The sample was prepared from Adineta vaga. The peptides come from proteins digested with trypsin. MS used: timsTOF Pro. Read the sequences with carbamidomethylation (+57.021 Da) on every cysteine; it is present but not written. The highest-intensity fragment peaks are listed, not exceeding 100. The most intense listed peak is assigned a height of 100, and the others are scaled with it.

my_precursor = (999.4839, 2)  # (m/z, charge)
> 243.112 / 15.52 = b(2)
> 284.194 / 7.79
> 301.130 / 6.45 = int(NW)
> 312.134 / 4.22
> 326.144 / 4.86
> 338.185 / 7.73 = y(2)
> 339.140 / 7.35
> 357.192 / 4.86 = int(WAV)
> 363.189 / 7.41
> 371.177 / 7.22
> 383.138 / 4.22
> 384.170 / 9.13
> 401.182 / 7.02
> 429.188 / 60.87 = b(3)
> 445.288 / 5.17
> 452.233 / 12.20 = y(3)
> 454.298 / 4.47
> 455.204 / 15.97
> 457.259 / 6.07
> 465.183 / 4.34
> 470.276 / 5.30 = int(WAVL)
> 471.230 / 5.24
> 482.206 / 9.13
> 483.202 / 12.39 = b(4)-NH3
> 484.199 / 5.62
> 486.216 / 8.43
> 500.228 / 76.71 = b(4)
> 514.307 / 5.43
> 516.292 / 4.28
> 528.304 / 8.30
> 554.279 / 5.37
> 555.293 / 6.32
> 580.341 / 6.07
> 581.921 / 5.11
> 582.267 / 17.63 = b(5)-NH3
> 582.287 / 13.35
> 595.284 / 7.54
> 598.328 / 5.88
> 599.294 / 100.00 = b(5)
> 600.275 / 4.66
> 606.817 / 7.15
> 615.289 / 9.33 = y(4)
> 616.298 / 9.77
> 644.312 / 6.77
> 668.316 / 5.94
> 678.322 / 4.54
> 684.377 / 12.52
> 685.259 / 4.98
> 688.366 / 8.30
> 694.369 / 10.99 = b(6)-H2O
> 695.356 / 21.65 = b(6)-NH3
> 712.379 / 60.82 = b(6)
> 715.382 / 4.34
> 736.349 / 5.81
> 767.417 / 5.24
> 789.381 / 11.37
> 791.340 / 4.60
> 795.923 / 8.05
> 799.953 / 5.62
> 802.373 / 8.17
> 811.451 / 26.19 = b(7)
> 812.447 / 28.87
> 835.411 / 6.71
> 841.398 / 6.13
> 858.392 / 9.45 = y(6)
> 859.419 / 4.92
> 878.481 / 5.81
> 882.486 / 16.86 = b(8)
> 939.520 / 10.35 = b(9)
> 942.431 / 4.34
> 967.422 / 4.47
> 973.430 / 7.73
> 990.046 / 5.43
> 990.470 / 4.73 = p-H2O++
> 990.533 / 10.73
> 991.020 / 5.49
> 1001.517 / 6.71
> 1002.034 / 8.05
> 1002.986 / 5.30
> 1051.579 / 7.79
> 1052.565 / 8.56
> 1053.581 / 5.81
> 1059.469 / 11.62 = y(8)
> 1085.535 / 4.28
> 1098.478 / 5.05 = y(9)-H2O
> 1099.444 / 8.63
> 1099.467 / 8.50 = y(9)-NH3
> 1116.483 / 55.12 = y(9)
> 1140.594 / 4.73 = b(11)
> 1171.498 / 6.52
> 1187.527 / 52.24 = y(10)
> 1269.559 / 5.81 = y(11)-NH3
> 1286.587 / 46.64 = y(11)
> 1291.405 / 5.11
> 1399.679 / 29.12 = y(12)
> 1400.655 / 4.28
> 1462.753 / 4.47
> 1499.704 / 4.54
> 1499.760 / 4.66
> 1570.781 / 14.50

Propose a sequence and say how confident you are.
1. QNWAVLVAGSNGWYNYR	almost certain, 98%

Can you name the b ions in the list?
b2, b3, b4, b5, b6, b7, b8, b9 and b11.

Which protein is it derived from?
Hemoglobinase (EDS130_LOCUS20008, A0A815B213, Adineta ricciae), residues 23 to 39; the same sequence is also encoded elsewhere (other genes: 10).

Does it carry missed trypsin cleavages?
No missed sites.